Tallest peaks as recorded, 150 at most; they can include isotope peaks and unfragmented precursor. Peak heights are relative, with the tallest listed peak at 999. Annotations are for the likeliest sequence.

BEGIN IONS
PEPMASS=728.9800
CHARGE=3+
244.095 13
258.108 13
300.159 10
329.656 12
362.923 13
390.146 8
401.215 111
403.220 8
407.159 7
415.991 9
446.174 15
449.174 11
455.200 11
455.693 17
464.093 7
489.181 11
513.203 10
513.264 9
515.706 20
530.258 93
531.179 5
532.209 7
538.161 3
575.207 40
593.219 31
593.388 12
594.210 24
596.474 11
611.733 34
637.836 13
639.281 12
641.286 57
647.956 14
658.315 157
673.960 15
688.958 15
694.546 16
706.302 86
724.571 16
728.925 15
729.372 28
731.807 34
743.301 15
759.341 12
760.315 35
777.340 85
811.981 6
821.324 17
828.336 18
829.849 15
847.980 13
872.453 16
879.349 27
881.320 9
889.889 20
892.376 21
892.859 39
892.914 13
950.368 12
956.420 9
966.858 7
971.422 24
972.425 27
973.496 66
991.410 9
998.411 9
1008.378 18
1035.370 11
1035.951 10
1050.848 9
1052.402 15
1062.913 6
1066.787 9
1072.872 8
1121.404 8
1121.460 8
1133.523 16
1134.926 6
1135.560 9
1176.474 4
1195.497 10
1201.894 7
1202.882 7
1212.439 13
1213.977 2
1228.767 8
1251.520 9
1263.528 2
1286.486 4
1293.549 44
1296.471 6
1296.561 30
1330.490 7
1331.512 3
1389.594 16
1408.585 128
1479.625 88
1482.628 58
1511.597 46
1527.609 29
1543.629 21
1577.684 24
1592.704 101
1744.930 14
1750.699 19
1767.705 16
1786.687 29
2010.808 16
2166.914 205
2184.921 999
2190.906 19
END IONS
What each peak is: [(401.215, "y3 +PER"), (530.258, "y4 +E"), (658.315, "y5 +Q"), (872.453, "y6 +K[hydroxyisobutyryl]"), (973.496, "y7 +T"), (1133.523, "y8 +C[Carbamidomethyl]"), (1293.549, "y9 +C[Carbamidomethyl]"), (1408.585, "y10 +D"), (1479.625, "y11 +A"), (1592.704, "y12 +L"), (889.889, "y14^2 +GE"), (971.422, "y15^2 +Y"), (244.095, "b2 +EN"), (407.159, "b3 +Y"), (593.219, "b5 +GE"), (706.302, "b6 +L"), (777.340, "b7 +A"), (892.376, "b8 +D"), (1052.402, "b9 +C[Carbamidomethyl]"), (1212.439, "b10 +C[Carbamidomethyl]"), (1527.609, "b12 +TK[hydroxyisobutyryl]"), (828.336, "b13^2 +Q"), (892.859, "b14^2 +E"), (2010.808, "b16 +PE"), (641.286, "y5-NH3"), (731.807, "y11-NH3^2"), (446.174, "b4-H2O"), (575.207, "b5-H2O"), (759.341, "b7-H2O"), (760.315, "b7-NH3"), (1035.370, "b9-NH3"), (1767.705, "b14-NH3"), (2184.921, "parent"), (258.108, "internal QE")]
Best hit: ENYGELADC[Carbamidomethyl]C[Carbamidomethyl]TK[hydroxyisobutyryl]QEPER 90%
Molecular formula: C88H137N25O36S2
Calculated mass: 2183.9099 Da
Error: +3.8 ppm
Matched intensity: 67%
Backbone bonds with an ion: 13 of 16
Taxon: Mus musculus
Neutral mass: 2183.918 Da
Stretches of unproven order: E1-N2, G4-E5, P15-E16

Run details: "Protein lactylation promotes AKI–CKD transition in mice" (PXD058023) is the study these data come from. Sample species: Mus musculus. The study asks whether protein lactylation drives the transition from acute kidney injury to chronic kidney disease in mice. Severe and moderate ischemic AKI models (35 or 25 min bilateral renal ischemia) were compared, and the lactylome of kidney tissue was profiled over time after injury. Experimental condition: material: kidney. The proteins had been digested by trypsin. Instrument of acquisition: timsTOF Pro. The peak lists were processed by MaxQuant, which moves fragments of known charge to their 1+ m/z.